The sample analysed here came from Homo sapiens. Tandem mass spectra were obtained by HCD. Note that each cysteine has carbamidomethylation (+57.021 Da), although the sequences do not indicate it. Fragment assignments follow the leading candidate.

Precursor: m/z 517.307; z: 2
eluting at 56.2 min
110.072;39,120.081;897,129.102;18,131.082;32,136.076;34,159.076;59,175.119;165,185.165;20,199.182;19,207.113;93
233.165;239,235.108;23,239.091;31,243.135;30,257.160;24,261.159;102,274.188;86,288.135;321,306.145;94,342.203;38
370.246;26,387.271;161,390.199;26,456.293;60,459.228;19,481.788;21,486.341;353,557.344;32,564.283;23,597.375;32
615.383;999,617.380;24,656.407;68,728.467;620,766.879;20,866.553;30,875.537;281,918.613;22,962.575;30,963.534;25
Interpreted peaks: {"175.119": "y1", "274.188": "y2", "387.271": "y3", "486.341": "y4", "615.383": "y5", "728.467": "y6", "875.537": "y7", "962.575": "y8", "481.788": "y8++", "159.076": "b2", "306.145": "b3", "257.160": "y2-NH3", "370.246": "y3-NH3", "597.375": "y5-H2O", "288.135": "b3-H2O", "131.082": "a2", "207.113": "int(SF-CO)", "233.165": "int(FL-CO)", "235.108": "int(SF)", "243.135": "int(LE)", "261.159": "int(FL)", "342.203": "int(LEV)", "120.081": "F immonium"}
Call: ASFLEVLVR
Reliability: 0.99
Modified residues: none; Elemental formula: C48H80N12O13; Share of listed intensity explained: 90%; Protein: Eukaryotic translation initiation factor 3 subunit J (EIF3J, O75822); Position in protein: 177-185; Organism: Homo sapiens; Neutral mass: 1032.599 Da; Stretches of unproven order: none